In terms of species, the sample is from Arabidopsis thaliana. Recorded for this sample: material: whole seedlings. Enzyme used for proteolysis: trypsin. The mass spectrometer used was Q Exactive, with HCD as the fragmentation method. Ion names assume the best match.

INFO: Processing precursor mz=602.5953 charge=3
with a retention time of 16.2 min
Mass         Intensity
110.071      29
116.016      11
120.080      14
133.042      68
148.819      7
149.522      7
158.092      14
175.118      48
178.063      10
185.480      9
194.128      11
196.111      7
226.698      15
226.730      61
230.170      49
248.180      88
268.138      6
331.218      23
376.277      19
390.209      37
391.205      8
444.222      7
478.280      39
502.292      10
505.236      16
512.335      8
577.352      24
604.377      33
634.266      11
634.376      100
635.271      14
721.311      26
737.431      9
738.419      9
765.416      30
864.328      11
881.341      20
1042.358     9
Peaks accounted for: 175.118: y1 +R, 390.209: y3 +SQ, 505.236: y4 +D, 721.311: y6 +SE, 881.341: y7 +C(cam), 331.218: b1 +(tmt)-T, 577.352: b3 +FV, 634.376: b4 +G, 765.416: b5 +M, 158.092: y1-NH3, 737.431: a5, 120.080: F immonium, 133.042: C(cam) immonium, 230.170: whole tag, 391.205: y3 iso1
Rank 1: (tmt)-TFVGMC(cam)C(cam)SEDSQR
Estimated probability: 0.99
Chemical formula: C69[13C]4H117N20[15N]O26S3
Mass error: -5.8 ppm
Explained intensity: 53%
Cleavages seen: 9 of 12
Measured neutral mass: 1804.764 Da
Stretches of unproven order: F2-V3, S8-E9, S11-Q12